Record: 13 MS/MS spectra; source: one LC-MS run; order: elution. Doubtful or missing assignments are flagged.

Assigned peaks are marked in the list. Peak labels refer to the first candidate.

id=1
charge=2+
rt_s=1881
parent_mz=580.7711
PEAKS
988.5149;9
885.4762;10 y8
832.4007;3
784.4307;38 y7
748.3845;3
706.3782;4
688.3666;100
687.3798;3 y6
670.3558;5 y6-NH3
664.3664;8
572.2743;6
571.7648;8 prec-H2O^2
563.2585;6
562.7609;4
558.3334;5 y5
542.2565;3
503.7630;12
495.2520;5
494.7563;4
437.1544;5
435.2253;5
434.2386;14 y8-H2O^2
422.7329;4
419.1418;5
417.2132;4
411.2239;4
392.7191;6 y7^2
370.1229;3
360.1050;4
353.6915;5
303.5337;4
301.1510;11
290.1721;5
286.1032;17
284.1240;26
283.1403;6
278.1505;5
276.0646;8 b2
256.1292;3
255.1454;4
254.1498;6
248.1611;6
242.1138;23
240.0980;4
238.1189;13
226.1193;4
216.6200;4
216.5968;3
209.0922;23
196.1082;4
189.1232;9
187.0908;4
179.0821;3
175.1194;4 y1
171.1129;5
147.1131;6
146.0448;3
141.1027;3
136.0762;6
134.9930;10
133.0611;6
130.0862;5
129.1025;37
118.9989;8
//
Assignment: DC[+57.0215]TPEQAAIR (prob. 0.99)
Modifications: carbamidomethylation on C2; Chemical formula: C46H77N15O18S; Error: -1.3 ppm

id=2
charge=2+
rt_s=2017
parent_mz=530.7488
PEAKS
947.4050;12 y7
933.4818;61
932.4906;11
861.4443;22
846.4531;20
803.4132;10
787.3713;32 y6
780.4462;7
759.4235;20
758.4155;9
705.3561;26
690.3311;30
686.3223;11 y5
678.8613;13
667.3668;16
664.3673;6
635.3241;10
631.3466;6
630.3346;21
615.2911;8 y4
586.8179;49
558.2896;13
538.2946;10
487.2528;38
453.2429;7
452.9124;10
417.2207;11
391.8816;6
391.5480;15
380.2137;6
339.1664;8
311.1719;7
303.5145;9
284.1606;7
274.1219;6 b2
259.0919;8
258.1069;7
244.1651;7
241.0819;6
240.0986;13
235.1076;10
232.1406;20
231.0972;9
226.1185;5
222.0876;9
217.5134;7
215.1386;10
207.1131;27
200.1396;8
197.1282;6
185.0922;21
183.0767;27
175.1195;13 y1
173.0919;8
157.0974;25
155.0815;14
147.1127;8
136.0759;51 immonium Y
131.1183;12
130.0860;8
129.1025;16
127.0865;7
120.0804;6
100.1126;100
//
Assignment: IC[+57.0215]TAYNYR (prob. 0.90)
Modifications: carbamidomethylation on C2; Chemical formula: C46H69N13O14S; Error: +2.1 ppm

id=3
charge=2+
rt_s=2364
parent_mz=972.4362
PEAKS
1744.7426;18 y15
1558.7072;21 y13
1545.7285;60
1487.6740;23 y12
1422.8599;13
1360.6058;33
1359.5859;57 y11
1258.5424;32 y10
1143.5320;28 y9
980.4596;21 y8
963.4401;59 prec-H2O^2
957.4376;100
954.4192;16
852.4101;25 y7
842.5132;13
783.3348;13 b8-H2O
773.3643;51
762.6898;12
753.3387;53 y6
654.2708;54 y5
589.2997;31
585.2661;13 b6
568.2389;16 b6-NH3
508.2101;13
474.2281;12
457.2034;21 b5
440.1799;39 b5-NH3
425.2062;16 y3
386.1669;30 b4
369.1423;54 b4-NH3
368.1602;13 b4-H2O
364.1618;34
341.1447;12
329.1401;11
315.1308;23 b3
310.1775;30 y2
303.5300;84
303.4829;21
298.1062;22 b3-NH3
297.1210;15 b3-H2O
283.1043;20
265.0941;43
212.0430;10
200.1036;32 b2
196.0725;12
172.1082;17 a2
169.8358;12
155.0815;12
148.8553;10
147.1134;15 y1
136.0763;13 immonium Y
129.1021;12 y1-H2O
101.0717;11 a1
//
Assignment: QADAAQTDYQVVNDDYK (prob. 0.99)
Modifications: none; Chemical formula: C82H122N22O33; Error: +1.7 ppm

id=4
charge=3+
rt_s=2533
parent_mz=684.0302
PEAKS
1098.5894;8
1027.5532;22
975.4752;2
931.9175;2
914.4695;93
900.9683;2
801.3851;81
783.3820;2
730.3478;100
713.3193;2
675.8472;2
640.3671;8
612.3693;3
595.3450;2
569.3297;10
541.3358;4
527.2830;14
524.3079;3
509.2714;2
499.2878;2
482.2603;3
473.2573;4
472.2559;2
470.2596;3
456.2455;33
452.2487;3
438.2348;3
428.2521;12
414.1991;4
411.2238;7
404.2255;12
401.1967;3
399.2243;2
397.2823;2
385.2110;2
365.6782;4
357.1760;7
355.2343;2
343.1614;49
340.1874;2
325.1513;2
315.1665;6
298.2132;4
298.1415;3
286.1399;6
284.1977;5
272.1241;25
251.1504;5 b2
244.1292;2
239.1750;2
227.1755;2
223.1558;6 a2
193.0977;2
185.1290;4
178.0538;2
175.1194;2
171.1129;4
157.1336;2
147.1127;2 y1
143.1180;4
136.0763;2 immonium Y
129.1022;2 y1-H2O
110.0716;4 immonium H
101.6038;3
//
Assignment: HIYAVGSNPEAAHLSGISVK (prob. 0.60)

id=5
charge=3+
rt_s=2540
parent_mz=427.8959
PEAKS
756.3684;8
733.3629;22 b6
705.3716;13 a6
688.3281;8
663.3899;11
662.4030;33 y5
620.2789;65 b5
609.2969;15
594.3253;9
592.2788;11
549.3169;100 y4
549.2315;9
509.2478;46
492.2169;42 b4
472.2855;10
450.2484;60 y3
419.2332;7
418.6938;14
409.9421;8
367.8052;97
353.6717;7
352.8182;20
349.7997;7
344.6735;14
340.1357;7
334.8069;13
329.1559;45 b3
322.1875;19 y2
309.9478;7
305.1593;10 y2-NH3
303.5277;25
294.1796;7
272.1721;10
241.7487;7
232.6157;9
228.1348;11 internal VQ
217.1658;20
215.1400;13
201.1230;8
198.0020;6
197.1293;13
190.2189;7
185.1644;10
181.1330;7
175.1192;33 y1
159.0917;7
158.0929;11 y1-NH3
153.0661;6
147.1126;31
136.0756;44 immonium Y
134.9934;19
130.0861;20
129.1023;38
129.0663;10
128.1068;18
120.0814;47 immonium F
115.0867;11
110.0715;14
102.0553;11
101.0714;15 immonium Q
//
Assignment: RGDYQIVQFR (prob. 0.99)
Modifications: none; Chemical formula: C57H88N18O16; Error: +2.6 ppm

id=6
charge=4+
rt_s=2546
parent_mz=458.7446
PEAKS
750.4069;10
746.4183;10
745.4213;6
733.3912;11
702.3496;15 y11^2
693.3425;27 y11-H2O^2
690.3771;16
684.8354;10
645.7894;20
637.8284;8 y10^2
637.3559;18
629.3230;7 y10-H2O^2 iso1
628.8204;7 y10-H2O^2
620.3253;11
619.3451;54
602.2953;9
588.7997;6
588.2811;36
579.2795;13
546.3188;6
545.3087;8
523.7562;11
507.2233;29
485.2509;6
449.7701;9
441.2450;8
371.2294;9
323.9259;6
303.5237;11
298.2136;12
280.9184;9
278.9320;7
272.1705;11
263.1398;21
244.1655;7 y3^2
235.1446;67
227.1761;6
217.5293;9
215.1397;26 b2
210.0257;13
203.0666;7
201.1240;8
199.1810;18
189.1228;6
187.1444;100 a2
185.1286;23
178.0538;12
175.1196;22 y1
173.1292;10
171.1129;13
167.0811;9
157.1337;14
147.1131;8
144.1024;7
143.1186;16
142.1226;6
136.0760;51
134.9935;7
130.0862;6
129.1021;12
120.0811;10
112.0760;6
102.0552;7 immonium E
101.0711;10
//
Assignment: TITLEVSDEELDRRR (prob. 0.90)
Modifications: none; Chemical formula: C75H130N24O29; Error: +3.1 ppm

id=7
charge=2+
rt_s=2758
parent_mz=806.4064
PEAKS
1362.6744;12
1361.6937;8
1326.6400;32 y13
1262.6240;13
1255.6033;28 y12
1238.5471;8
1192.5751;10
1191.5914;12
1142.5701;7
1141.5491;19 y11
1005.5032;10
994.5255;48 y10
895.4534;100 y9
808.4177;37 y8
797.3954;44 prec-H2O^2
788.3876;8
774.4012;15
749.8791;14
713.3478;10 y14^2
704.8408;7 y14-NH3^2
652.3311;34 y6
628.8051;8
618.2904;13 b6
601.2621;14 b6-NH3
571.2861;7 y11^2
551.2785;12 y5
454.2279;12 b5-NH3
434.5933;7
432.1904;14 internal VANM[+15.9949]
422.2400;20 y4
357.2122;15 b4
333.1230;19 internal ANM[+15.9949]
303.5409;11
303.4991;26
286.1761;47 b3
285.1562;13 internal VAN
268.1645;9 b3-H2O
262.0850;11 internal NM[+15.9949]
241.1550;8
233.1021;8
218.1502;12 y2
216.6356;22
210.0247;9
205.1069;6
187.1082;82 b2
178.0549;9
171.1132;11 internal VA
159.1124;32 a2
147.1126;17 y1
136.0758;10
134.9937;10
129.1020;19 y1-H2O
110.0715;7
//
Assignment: SVVANM[+15.9949]VSGVTEGFAK (prob. 0.99)
Modifications: oxidation on M6; Chemical formula: C69H114N18O24S; Error: +0.5 ppm

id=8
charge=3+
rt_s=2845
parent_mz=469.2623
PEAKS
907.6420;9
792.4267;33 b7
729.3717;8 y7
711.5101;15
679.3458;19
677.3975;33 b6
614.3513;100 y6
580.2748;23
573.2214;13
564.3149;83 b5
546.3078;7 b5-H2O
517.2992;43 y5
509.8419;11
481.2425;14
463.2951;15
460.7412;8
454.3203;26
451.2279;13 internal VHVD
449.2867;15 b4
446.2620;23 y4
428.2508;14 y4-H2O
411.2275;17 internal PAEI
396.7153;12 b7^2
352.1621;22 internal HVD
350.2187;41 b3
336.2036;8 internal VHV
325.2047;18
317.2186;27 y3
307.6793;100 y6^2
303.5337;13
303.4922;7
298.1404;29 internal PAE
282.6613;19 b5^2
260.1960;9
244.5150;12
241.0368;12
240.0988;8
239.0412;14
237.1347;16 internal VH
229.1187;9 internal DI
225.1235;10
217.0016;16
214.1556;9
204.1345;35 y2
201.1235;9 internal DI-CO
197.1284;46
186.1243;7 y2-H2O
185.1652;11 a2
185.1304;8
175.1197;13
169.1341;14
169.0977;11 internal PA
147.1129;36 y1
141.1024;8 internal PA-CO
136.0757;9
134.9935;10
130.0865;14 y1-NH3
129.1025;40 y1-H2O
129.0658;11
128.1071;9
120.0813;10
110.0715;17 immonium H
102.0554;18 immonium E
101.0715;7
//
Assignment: IVHVDIDPAEIGK (prob. 0.99)
Modifications: none; Chemical formula: C63H104N16O20; Error: +2.7 ppm

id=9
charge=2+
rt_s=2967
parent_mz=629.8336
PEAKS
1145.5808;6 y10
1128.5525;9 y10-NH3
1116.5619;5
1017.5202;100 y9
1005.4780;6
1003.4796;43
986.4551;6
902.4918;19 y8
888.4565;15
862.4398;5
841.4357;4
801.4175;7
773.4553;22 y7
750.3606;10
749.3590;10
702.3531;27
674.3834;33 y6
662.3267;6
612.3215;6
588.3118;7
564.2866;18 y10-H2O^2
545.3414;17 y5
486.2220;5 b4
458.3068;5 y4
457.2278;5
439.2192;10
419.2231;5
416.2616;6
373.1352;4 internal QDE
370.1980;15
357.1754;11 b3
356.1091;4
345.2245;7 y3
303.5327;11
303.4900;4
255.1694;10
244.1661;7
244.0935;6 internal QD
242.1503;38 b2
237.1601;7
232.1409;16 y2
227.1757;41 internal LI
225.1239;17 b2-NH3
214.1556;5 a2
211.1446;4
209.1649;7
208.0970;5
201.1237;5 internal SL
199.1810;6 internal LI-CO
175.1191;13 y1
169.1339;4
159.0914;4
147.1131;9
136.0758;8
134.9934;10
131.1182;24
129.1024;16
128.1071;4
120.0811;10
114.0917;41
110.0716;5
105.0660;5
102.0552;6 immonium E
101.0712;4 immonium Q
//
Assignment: IQDEVESLIGR (prob. 0.99)
Modifications: none; Chemical formula: C53H91N15O20; Error: -3.0 ppm

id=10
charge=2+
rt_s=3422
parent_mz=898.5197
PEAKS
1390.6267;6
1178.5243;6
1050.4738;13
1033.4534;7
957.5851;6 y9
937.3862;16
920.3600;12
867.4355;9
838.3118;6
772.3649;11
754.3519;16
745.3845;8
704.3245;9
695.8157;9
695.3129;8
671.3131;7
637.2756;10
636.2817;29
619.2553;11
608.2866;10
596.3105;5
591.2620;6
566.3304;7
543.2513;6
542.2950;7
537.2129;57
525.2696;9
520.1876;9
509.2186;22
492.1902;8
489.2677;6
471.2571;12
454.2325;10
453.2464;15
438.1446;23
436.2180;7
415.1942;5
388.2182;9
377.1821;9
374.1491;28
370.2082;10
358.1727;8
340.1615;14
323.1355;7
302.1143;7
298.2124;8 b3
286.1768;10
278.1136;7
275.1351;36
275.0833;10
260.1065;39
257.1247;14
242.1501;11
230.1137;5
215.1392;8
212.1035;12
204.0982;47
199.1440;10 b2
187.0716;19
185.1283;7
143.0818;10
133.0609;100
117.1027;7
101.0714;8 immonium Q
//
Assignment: VVVLENNATGQLANLIK (prob. 0.60)

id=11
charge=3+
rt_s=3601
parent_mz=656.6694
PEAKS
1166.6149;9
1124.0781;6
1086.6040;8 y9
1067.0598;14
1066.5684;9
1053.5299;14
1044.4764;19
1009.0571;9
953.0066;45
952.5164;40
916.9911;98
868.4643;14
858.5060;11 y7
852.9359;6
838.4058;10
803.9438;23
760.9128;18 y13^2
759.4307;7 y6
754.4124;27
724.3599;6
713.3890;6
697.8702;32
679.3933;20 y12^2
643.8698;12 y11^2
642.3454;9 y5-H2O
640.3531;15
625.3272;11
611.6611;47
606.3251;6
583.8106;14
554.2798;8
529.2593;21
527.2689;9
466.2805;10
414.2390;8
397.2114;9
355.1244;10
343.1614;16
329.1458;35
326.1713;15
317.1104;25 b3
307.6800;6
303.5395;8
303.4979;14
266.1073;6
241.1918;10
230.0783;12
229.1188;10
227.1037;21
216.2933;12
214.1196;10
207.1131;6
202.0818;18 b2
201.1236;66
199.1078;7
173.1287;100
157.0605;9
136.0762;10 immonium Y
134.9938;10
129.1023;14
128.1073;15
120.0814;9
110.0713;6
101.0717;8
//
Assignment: SNDMYASIDLVVDKLER (prob. 0.90)
Modifications: none; Chemical formula: C84H138N22O30S; Error: +9.8 ppm

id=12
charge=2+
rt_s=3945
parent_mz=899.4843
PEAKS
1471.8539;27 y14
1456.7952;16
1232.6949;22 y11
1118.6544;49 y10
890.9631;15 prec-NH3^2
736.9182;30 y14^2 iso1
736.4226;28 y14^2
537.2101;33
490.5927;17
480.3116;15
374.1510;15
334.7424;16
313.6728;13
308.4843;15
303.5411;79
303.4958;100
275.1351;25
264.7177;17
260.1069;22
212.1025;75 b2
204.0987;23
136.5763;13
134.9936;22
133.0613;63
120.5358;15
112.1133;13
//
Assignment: NPDPAANPYLALAVMLK (prob. 0.90)
Modifications: none; Chemical formula: C82H132N20O23S; Error: +2.5 ppm

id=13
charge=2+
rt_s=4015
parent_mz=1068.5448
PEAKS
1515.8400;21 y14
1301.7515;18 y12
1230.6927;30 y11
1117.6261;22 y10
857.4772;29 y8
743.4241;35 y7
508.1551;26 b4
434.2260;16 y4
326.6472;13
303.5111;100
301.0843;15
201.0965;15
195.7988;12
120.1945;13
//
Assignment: C[+57.0215]AM[+15.9949]EIVDALFLNPLVGETK (prob. 0.90)
Modifications: carbamidomethylation on C1 and oxidation on M3; Chemical formula: C94H154N22O30S2; Error: +5.0 ppm

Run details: The sample material stems from Cohnella sp. Experimental condition: strain: 56 VKM B-36720; genome: JAZDQE000000000; material: culture supernatant (secretome); extract: in-gel tryptic digest. The sample was digested using trypsin. Measured on Q Exactive HF (HCD).